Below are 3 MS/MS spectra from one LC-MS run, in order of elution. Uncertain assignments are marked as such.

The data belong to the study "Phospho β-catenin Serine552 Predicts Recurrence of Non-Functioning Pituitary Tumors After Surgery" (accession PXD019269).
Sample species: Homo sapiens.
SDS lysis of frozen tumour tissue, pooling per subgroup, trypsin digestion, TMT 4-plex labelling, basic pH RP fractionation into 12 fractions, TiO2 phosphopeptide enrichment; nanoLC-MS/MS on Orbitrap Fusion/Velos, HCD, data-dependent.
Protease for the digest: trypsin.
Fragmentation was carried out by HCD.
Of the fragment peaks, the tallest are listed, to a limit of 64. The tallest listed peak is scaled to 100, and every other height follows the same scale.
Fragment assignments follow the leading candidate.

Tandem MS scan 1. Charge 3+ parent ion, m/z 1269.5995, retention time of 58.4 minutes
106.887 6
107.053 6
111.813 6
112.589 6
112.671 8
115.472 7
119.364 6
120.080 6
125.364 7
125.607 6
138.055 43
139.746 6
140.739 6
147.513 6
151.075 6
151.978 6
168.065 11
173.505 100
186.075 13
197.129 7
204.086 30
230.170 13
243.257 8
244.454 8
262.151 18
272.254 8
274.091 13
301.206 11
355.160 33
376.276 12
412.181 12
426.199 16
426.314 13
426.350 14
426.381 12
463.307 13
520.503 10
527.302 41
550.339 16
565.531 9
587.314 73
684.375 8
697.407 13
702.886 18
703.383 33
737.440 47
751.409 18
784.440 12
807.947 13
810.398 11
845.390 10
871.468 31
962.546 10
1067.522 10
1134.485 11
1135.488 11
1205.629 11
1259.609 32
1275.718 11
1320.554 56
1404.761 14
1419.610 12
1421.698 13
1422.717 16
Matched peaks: y2 +SR = 262.15; y5 +PVE = 587.31; y7 +EE = 845.39; y10 +SSD = 1134.49; y12 +GE = 1320.55; y13 +V = 1419.61; b1 +[TMT6plex]-A = 301.21; b3 +PE = 527.30; b5 +PL = 737.44; b8 +GPA = 962.55; b10 +DQ = 1205.63; b12 +SE = 1421.70; internal PEQ = 355.16; internal PADQ = 412.18; intact tag = 230.17; y10 13C = 1135.49
ID: [TMT6plex]-APEPLGPADQSELGPEQLEAEVGESSDEEPVESR (fairly high, 90%)

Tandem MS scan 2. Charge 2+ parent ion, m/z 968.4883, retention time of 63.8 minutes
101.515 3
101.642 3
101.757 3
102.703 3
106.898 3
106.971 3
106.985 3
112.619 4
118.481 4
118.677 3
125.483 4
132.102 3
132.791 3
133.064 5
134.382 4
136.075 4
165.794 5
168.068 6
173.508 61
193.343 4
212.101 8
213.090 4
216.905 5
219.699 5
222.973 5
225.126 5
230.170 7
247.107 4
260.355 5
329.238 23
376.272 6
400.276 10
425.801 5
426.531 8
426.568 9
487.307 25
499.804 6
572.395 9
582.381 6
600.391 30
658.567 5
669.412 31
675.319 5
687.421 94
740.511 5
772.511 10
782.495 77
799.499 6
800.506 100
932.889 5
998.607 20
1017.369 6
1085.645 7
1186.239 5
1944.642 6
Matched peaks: nothing assigned
ID: no reliable match

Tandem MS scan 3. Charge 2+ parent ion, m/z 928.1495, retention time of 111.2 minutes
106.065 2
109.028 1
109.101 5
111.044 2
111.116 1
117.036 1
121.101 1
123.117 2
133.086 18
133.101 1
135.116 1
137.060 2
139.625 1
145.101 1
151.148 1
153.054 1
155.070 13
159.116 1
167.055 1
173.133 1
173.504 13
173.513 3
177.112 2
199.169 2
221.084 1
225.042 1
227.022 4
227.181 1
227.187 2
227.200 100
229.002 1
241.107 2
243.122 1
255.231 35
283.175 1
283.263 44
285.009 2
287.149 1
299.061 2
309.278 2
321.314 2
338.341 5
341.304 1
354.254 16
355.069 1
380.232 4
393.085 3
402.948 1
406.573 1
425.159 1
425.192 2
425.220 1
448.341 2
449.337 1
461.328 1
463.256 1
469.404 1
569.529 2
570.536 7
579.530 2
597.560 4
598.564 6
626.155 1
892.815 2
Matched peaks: nothing assigned
ID: no confident match